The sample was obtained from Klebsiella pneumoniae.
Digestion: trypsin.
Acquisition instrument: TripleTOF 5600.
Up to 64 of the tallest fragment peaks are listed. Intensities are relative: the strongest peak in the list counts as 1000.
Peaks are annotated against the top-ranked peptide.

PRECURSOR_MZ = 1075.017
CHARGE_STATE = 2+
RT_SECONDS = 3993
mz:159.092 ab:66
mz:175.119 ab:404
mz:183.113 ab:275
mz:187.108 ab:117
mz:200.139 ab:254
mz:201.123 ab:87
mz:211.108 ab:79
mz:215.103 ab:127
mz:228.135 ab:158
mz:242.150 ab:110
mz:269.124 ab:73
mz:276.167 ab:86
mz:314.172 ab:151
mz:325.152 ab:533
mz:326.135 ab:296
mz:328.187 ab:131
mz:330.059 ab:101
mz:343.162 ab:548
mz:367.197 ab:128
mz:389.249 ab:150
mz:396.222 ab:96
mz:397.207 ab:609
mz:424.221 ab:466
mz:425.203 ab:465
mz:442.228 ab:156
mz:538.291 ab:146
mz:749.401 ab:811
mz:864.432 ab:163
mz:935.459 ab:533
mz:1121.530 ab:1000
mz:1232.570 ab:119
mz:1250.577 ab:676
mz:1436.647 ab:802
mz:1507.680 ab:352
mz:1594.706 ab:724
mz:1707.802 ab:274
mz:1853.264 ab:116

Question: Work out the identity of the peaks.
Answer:
- 175.119: y1 +R
- 276.167: y2 +T
- 389.249: y3 +I
- 749.401: y6 +C[+57.0215]TV
- 864.432: y7 +D
- 935.459: y8 +A
- 1121.530: y10 +GE
- 1250.577: y11 +E
- 1436.647: y12 +W
- 1507.680: y13 +A
- 1594.706: y14 +S
- 1707.802: y15 +L
- 228.135: b2 +QV
- 343.162: b3 +D
- 442.228: b4 +V
- 1232.570: y11-H2O
- 211.108: b2-NH3
- 325.152: b3-H2O
- 326.135: b3-NH3
- 424.221: b4-H2O
- 425.203: b4-NH3
- 538.291: b5-NH3
- 200.139: a2
- 183.113: int. LS-H2O
- 187.108: int. VD-CO
- 201.123: int. LS
- 215.103: int. VD
- 314.172: int. VDV
- 328.187: int. DVL
- 159.092: immonium W

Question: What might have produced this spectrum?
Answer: QVDVLSAWEGEADC[+57.0215]TVITR
Reliability: confident, 99%

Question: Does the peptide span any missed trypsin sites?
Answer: No site was missed.

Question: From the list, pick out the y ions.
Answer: y1, y2, y3, y6, y7, y8, y10, y11, y12, y13, y14 and y15.

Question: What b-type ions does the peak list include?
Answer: b2, b3 and b4.

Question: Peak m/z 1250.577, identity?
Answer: For m/z 1250.577, the assignment is y11: the last 11 residues (EGEADCTVITR), charge 1+.